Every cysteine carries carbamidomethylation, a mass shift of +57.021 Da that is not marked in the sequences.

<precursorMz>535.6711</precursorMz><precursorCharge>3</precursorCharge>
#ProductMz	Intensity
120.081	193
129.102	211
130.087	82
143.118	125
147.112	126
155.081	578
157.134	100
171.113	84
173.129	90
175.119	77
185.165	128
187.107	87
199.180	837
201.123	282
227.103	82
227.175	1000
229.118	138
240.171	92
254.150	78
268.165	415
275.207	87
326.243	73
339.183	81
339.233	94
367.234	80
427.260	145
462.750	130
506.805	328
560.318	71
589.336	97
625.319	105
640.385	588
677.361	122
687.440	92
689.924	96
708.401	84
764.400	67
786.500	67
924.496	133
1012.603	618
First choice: LLVPGLPEVAEVIKK
P(correct): 0.99
Other possibilities: none in contention
Molecular formula: C76H133N17O20
Theoretical neutral mass: 1603.9913 Da
Protein match: DUF1907 domain-containing protein (PSYICH_LOCUS12050, A0A9P0D0Y3)
Residues: 33-47
Order not shown by the fragments: P4-L6, P7-V9, A10-I13
Matched peaks: 227.175 [b2], 199.180 [a2], 1012.603 [y9], 640.385 [y12++], 155.081 [int. PG], 268.165 [int. PGL], 506.805 [y9++], 201.123 [int. EV-CO], 129.102 [y1-H2O], 427.260 [y12+++], 229.118 [int. EV], 147.112 [y1], 143.118 [int. GL-CO], 625.319 [int. PEVAEV], 689.924 [y13++], 687.440 [y6], 275.207 [y2], 171.113 [int. GL], 130.087 [y1-NH3], 227.103 [int. PE], 367.234 [int. LVPG], 254.150 [int. VPG], 326.243 [b3]

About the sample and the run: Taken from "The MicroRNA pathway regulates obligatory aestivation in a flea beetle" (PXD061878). The biological material was derived from Psylliodes chrysocephalus. The sample: material: whole body, adult females (pool of 4). Digestion of the proteins employed trypsin. Fragmentation by HCD; spectra measured on Q Exactive.